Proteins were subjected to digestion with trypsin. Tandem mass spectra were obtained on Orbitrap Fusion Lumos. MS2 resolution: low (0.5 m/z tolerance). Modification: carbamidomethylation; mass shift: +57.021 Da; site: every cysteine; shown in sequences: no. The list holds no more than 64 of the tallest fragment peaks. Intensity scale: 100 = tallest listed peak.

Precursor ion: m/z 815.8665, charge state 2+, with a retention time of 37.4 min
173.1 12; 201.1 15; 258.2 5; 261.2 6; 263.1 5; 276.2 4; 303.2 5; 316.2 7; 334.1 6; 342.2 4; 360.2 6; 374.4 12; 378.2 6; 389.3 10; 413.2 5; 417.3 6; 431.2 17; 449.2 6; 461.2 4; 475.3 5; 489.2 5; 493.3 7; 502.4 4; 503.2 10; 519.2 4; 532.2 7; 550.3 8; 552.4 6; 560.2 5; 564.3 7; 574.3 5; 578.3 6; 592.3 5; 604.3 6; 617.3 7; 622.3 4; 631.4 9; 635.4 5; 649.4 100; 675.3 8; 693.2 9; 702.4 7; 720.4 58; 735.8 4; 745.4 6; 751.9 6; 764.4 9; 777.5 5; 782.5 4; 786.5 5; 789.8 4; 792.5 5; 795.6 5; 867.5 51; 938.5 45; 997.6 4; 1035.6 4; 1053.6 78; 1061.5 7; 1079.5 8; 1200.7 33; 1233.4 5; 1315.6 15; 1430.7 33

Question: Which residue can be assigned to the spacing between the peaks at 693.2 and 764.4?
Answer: For a gap of 71.2, the match is alanine (A), with residue mass 71.0.

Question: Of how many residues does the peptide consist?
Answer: Length: 14 residues.

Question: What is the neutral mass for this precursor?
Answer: From (m/z − 1.00728) × 2 we get 1629.718 Da.

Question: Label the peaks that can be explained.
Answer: 649.4 = y5, 1053.6 = y9, 720.4 = y6, 867.5 = y7, 938.5 = y8, 1200.7 = y10, 1430.7 = y12, 431.2 = b4, 1315.6 = y11, 201.1 = b2, 173.1 = a2, 389.3 = y3, 693.2 = b6, 764.4 = b7, 631.4 = y5-H2O, 550.3 = a5, 1079.5 = b10, 675.3 = b6-H2O, 316.2 = b3, 702.4 = y6-H2O, 1061.5 = b10-H2O, 552.4 = y4, 578.3 = b5, 258.2 = y2-H2O, 413.2 = b4-H2O, 560.2 = b5-H2O, 1035.6 = y9-H2O, 276.2 = y2

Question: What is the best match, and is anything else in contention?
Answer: AEDDFDAFAPYLEK [very strong]

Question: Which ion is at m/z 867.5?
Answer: The ion at m/z 867.5 is y7, corresponding to the last 7 residues (FAPYLEK), charge 1+.

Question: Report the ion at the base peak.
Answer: What appears at m/z 649.4 is y5, namely the last 5 residues (PYLEK), charge 1+.

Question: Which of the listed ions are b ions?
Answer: b2, b3, b4, b5, b6, b7 and b10.

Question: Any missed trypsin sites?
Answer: Zero missed sites.